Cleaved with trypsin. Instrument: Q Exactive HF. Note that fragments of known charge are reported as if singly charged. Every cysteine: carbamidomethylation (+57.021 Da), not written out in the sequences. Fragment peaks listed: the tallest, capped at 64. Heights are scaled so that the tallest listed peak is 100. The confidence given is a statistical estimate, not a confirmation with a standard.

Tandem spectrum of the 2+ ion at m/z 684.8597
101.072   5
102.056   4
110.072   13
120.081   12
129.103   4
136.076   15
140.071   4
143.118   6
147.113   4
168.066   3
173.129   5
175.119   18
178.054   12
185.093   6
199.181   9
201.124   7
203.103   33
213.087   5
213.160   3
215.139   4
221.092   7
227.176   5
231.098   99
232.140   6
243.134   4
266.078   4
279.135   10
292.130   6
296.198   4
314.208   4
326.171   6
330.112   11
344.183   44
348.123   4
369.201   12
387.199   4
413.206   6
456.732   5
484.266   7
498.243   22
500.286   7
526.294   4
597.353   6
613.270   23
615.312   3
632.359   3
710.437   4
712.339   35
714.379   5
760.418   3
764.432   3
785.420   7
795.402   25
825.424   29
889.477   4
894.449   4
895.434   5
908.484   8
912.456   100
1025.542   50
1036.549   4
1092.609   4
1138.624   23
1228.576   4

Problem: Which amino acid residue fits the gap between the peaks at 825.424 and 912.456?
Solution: The separation is 87.032, consistent with serine (S) at residue mass 87.032.

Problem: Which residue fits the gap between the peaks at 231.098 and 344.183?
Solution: That is a gap of 113.085, so it matches leucine or isoleucine (L/I) (residue mass 113.084).

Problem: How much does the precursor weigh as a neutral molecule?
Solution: It comes to 1367.705 Da, via (m/z − 1.00728) × 2.

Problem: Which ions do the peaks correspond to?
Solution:
* 175.119 = y1
* 232.140 = y2
* 369.201 = y3
* 498.243 = y4
* 613.270 = y5
* 712.339 = y6
* 825.424 = y7
* 912.456 = y8
* 456.732 = y8 2+
* 1025.542 = y9
* 1138.624 = y10
* 231.098 = b2
* 344.183 = b3
* 894.449 = y8-H2O
* 895.434 = y8-NH3
* 213.087 = b2-H2O
* 326.171 = b3-H2O
* 526.294 = b5-H2O
* 203.103 = a2
* 173.129 = internal LS-CO
* 199.181 = internal LL-CO
* 201.124 = internal LS
* 213.160 = internal LV
* 215.139 = internal EL-CO
* 227.176 = internal LL
* 243.134 = internal EL
* 296.198 = internal LLS-H2O
* 314.208 = internal LLS
* 102.056 = Imm-E
* 110.072 = Imm-H

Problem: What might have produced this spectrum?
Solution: TELLSLVDEHGR
Confidence in the match: confident, 99%
Not ruled out: none